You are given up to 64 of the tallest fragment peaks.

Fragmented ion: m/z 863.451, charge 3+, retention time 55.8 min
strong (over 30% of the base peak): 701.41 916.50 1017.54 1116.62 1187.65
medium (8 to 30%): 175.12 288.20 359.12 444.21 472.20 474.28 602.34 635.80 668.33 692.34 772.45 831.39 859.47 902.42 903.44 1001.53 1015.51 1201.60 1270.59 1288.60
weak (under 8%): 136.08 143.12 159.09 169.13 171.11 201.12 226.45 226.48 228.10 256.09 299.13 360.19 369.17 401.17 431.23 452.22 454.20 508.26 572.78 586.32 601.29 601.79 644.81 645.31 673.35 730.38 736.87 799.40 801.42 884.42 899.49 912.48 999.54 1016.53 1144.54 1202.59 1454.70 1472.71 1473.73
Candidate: LGDDAPVYALEGSIAVTGSAVQWLR (near certain)
Calculated monoisotopic mass: 2587.3282 Da
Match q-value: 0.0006
Observed mass: 2587.331 Da
Order not fixed by the main ion series: L1-G2, P6-V7, G12-S13
What each peak is:
y(9): 1017.54
y(8): 916.50
y(11): 1187.65
y(10): 1116.62
y(5): 701.41
y(4): 602.34
b(13)-H2O: 1270.59
y(7): 859.47
b(9): 902.42
b(5): 472.20
y(6): 772.45
y(1): 175.12
b(13): 1288.60
b(8): 831.39
y(3): 474.28
b(10): 1015.51
b(7): 668.33
internal-GDDA: 359.12
y(2): 288.20
a(5): 444.21
y(19)-H2O^2+: 1001.53
immonium Y: 136.08
b(11): 1144.54
b(15): 1472.71
internal-APVY: 431.23
b(4): 401.17
y(9)-H2O: 999.54
internal-PVY: 360.19
internal-PVYALE: 673.35
internal-SI: 201.12
y(8)-NH3: 899.49
a(2): 143.12
immonium W: 159.09
b(5)-H2O: 454.20
b(2): 171.11
b(9)-H2O: 884.42
b(15)-H2O: 1454.70

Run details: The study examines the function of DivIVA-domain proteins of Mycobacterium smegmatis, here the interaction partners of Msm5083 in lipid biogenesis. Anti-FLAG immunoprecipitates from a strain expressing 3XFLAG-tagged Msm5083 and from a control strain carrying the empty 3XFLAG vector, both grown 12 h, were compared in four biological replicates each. Conditions of this sample: organism: Mycobacterium smegmatis; material: cell lysate immunoprecipitate; treatment: anti-FLAG pull-down; time: 12 h growth. Digestion: trypsin. Note that the data were acquired on orbitrap with HCD fragmentation.